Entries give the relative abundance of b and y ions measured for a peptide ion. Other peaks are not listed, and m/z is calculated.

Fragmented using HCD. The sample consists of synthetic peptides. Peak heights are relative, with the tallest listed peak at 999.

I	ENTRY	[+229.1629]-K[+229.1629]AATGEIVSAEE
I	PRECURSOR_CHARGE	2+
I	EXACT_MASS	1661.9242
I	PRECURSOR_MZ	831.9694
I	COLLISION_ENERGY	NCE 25
148.060   10 y1,
277.103   60 y2,
348.140   20 y3,
435.172   70 y4,
508.811   140 b6^2,
534.241   50 y5,
565.353   370 b7^2,
587.428   30 b1,
614.887   889 b8^2,
647.325   10 y6,
658.403   549 b9^2,
693.922   370 b10^2,
729.502   30 b3,
758.443   999 b11^2,
830.550   30 b4,
1016.614   50 b6,
1129.698   100 b7,
1228.767   130 b8,
1315.799   40 b9,
1386.836   30 b10

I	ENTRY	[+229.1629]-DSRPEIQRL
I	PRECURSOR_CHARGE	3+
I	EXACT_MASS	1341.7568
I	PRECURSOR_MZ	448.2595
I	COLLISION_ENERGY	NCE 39
132.102   39 y1,
288.203   39 y2,
294.669   337 b3^2,
343.195   13 b4^2,
345.197   999 b1,
378.224   104 y6^2,
407.716   480 b5^2,
416.262   337 y3,
432.229   156 b2,
456.275   13 y7^2,
464.258   169 b6^2,
499.791   636 y8^2,
528.288   272 b7^2,
529.346   208 y4,
588.330   26 b3,
606.338   26 b8^2,
658.388   130 y5,
755.441   363 y6

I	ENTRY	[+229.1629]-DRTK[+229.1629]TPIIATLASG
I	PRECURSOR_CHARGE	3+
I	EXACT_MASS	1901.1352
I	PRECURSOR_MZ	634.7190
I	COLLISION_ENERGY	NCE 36
163.071   393 y2,
234.108   90 y3,
345.197   34 b1,
530.829   34 b5^2,
579.356   34 b6^2,
635.898   651 b7^2,
692.440   370 b8^2,
727.958   629 b9^2,
778.482   999 b10^2,
779.480   314 y13^2,
835.024   168 b11^2,
870.543   79 b12^2

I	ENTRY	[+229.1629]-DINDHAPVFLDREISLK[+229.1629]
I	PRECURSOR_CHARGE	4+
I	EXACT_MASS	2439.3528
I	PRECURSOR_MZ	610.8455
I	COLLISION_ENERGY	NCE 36
345.197   30 b1,
376.276   70 y1,
412.709   360 b5^2,
448.227   120 b6^2,
458.281   30 b2,
487.813   100 y6^2,
489.360   20 y2,
515.978   20 y11^3,
545.327   20 y7^2,
546.288   10 b8^2,
572.324   60 b3,
576.392   60 y3,
601.869   50 y8^2,
675.403   210 y9^2,
687.351   579 b4,
689.476   20 y4,
724.937   110 y10^2,
773.464   999 y11^2,
808.982   140 y12^2,
818.518   20 y5,
824.410   70 b5,
895.447   40 b6

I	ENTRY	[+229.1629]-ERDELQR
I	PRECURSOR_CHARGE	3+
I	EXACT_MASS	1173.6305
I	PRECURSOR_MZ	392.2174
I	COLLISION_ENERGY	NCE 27
175.119   869 y1,
258.161   280 b2^2,
303.178   500 y2,
315.674   679 b3^2,
359.213   180 b1,
380.195   789 b4^2,
408.720   160 y6^2,
416.262   559 y3,
436.737   380 b5^2,
500.767   999 b6^2,
545.304   480 y4,
660.331   170 y5

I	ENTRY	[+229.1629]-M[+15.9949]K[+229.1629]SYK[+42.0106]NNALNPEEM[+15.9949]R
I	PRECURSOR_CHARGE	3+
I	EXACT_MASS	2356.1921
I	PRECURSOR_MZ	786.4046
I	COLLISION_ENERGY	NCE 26
175.119   220 y1,
322.154   400 y2,
339.150   70 y5^2,
367.735   120 b2^2,
377.206   70 b1,
411.251   70 b3^2,
451.197   230 y3,
492.783   180 b4^2,
577.836   350 b5^2,
580.240   40 y4,
634.857   320 b6^2,
677.292   639 y5,
691.879   589 b7^2,
727.397   999 b8^2,
783.939   909 b9^2,
791.335   470 y6,
840.961   899 b10^2,
904.419   310 y7,
954.008   140 b12^2,
975.456   150 y8,
991.004   90 y14^2,
1018.530   180 b13^2,
1089.499   110 y9,
1092.047   50 b14^2,
1203.542   90 y10

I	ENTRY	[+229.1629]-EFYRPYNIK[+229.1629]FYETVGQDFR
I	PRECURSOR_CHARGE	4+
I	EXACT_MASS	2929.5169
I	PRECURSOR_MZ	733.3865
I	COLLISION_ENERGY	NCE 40
175.119   280 y1,
283.140   30 y4^2,
322.187   999 y2,
359.213   100 b1,
413.226   70 b4^2,
437.214   20 y3,
506.281   120 b2,
557.320   20 b9^3,
600.306   20 b7^2,
606.343   50 b10^3,
622.294   90 y5,
656.848   10 b8^2,
660.698   30 b11^3,
669.345   70 b3,
670.349   20 y14^3,
703.712   120 b12^3,
721.363   50 y6,
737.394   70 b13^3,
770.417   40 b14^3,
789.424   40 b15^3,
809.925   30 y11^2,
822.410   90 y7,
825.446   20 b4,
832.111   30 b16^3,
835.477   30 b9^2,
870.453   190 b17^3,
923.488   30 y13^2,
951.453   50 y8,
990.543   30 b11^2,
1005.020   30 y14^2,
1053.547   50 y15^2,
1055.064   30 b12^2,
1105.588   40 b13^2,
1114.516   60 y9,
1199.605   20 b7,
1261.585   60 y10,
1312.689   20 b8

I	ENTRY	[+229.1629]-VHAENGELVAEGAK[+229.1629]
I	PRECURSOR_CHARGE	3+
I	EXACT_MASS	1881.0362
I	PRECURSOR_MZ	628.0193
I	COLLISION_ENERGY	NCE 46
233.652   589 b2^2,
269.171   270 b3^2,
329.239   539 b1,
333.692   360 b4^2,
376.276   420 y1,
390.714   440 b5^2,
419.224   919 b6^2,
447.313   190 y2,
466.298   999 b2,
483.746   270 b7^2,
504.334   549 y3,
537.335   360 b3,
540.288   10 b8^2,
633.377   230 y4,
666.377   250 b4,
704.414   270 y5,
780.420   100 b5,
803.482   50 y6,
837.442   130 b6,
966.484   180 b7,
1079.568   20 b8